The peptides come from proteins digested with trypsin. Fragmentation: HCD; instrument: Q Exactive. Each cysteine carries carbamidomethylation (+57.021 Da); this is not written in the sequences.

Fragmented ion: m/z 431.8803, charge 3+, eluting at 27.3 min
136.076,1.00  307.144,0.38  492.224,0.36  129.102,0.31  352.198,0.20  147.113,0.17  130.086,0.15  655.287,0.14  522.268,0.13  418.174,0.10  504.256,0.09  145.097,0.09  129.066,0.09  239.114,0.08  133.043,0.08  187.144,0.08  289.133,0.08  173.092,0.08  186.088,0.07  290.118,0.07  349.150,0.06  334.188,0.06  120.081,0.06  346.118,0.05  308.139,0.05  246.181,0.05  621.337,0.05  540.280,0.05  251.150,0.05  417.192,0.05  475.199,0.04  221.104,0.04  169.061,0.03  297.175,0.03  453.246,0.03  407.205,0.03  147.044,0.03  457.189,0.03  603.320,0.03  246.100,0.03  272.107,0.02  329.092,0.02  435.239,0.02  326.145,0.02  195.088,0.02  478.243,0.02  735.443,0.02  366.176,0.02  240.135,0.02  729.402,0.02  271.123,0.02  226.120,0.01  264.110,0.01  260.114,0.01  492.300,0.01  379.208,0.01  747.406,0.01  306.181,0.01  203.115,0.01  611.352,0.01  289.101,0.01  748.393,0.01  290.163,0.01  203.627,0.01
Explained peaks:
147.113 → y1
307.144 → y2
492.224 → y4
655.287 → y5
352.198 → b3
453.246 → b4
540.280 → b5
129.102 → y1-H2O
130.086 → y1-NH3
289.133 → y2-H2O
290.118 → y2-NH3
417.192 → y3-H2O
418.174 → y3-NH3
475.199 → y4-NH3
334.188 → b3-H2O
435.239 → b4-H2O
522.268 → b5-H2O
621.337 → b6-H2O
187.144 → a2
186.088 → internal GQ
221.104 → internal HT-H2O
239.114 → internal HT
251.150 → internal LH
326.145 → internal HTS
346.118 → internal GQC
349.150 → internal YGQ
133.043 → imm C(cam)
136.076 → imm Y
Likeliest peptide: TLHTSVYGQCK 99%
Share of listed intensity explained: 79%
Bond coverage: 7 of 10
Measured neutral mass: 1292.619 Da